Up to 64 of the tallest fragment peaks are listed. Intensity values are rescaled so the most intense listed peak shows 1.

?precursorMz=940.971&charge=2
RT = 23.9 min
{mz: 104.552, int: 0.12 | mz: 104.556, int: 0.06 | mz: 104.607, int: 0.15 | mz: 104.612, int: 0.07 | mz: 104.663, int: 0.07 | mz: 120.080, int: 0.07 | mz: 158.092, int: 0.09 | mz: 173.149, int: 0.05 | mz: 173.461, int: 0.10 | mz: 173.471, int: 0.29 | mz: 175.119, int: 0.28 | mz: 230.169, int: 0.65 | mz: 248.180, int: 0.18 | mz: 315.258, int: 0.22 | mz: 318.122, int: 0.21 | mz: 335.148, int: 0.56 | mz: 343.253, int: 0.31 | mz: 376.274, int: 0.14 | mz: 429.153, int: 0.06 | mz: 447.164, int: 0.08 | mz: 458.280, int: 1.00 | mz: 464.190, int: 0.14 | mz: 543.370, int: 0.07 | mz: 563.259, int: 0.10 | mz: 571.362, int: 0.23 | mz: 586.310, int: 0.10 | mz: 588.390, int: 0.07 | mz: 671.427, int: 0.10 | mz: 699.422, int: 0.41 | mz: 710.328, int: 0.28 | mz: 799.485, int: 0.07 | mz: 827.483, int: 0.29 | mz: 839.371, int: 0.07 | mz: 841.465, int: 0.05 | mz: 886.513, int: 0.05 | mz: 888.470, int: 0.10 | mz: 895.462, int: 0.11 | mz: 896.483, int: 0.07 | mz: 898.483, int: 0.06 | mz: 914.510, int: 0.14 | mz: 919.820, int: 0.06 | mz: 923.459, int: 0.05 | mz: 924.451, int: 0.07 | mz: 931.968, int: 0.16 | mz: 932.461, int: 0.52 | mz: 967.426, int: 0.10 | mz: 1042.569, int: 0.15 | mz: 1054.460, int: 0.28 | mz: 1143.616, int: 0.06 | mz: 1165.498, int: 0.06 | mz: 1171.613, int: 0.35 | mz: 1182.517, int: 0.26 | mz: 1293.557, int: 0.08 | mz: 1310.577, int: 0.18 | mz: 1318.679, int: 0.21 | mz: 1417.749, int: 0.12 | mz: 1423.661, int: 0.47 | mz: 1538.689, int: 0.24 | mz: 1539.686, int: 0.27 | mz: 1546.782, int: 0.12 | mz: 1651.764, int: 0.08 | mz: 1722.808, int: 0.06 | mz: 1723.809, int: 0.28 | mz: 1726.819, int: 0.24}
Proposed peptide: (tmt)-LDLQQSQEFVEC(cam)R
Certainty: very strong
Modifications: a TMT 6/10/11-plex tag on the N-terminus and carbamidomethylation on C12
Share of listed intensity explained: 77%
Bonds covered: 12 of 12
Organism: Chaetomium thermophilum
Observed mass: 1879.927 Da
Matched peaks:
120.080	imm(F)
158.092	y1-NH3
175.119	y1
230.169	cleaved tag
315.258	a1
318.122	y2-NH3
335.148	y2
343.253	b1
447.164	y3-NH3
458.280	b2
464.190	y3
543.370	a3
563.259	y4
571.362	b3
671.427	a4
699.422	b4
710.328	y5
799.485	a5
827.483	b5
839.371	y6
886.513	a6
914.510	b6
931.968	precursor-H2O^2
932.461	precursor-NH3^2
967.426	y7
1042.569	b7
1054.460	y8
1143.616	a8
1165.498	y9-NH3
1171.613	b8
1182.517	y9
1293.557	y10-NH3
1310.577	y10
1318.679	b9
1417.749	b10
1423.661	y11
1538.689	y12
1539.686	y12+i
1546.782	b11

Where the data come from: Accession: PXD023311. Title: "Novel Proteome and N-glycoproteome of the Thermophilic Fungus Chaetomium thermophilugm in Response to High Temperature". The analysed material came from Thermochaetoides thermophila. Recorded for this sample: strain: CGMCC 3.17990; material: mycelium; medium: CCM medium; time: 3 days growth; temperature: 30, 50 and 55 °C mixed in one TMT set; fraction: 10. Protein cleavage by trypsin. Instrument and fragmentation method: Q Exactive Plus, HCD.